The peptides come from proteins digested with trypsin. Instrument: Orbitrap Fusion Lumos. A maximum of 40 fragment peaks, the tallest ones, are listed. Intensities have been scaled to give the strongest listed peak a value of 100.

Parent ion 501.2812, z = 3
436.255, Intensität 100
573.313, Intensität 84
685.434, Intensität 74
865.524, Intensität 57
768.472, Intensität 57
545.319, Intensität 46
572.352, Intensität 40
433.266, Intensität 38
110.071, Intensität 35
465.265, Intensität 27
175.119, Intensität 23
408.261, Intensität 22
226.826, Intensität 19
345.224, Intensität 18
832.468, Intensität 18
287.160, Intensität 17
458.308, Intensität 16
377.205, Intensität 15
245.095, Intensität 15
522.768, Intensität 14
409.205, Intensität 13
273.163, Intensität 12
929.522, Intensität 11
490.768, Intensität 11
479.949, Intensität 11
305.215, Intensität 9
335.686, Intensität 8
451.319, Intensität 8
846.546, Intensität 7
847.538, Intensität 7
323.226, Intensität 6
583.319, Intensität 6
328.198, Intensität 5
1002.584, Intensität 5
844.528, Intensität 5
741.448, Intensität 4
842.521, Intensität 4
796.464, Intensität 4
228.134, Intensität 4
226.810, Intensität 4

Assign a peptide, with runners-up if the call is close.
(tmtpro)-MHPM(ox)LNIAVR
Match probability: 99%

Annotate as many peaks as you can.
175.119 = y1, 345.224 = y3, 458.308 = y4, 572.352 = y5, 685.434 = y6, 832.468 = y7, 929.522 = y8, 465.265 = y8++, 436.255 = b1, 573.313 = b2, 287.160 = b2++, 335.686 = b3++, 409.205 = b4++, 522.768 = b6++, 328.198 = y3-NH3, 768.472 = y7-CH4SO, 865.524 = y8-CH4SO, 433.266 = y8-CH4SO++, 1002.584 = y9-CH4SO, 408.261 = a1, 545.319 = a2, 479.949 = precursor-CH4SO+++, 228.134 = LN internal, 245.095 = PM(ox) internal, 110.071 = H immonium, 305.215 = whole tag